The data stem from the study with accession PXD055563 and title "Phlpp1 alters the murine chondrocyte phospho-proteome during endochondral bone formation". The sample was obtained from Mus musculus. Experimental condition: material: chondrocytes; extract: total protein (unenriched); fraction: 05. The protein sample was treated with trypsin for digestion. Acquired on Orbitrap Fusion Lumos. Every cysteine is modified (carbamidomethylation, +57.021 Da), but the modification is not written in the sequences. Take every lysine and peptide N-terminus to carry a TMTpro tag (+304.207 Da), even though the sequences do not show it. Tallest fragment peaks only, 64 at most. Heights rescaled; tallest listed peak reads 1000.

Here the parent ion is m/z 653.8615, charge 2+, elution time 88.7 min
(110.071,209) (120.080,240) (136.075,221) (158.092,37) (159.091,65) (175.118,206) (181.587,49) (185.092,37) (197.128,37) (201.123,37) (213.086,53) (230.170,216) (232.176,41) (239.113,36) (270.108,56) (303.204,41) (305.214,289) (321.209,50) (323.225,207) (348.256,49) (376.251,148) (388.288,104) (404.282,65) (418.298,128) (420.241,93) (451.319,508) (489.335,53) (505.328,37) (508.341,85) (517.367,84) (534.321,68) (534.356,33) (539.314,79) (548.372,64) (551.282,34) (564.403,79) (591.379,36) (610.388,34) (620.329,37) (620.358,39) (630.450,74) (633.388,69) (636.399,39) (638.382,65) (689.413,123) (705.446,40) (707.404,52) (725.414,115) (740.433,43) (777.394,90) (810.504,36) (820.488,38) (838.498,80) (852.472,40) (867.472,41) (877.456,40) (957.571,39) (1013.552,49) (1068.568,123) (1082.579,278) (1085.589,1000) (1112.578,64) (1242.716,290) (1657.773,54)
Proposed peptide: AYVSLFM[Oxidation]R - high, 99%
Modifications: oxidation on M7
Formula: C54[13C]7H96N12[15N]2O15S
Calculated mass: 1305.7076 Da
Error: +0.7 ppm
Intensity explained: 25%
Bonds covered: 6 of 7
Residues the ladder does not order: F6-M7
Fragment matches: 305.214 = intact tag, 120.080 = imm F, 136.075 = imm Y, 175.118 = y1, 376.251 = b1, 725.414 = b4, 838.498 = b5, 539.314 = b2, 638.382 = b3, 707.404 = b4-H2O, 348.256 = a1, 867.472 = y7-CH4SO, 820.488 = b5-H2O, 158.092 = y1-NH3, 810.504 = a5, 610.388 = a3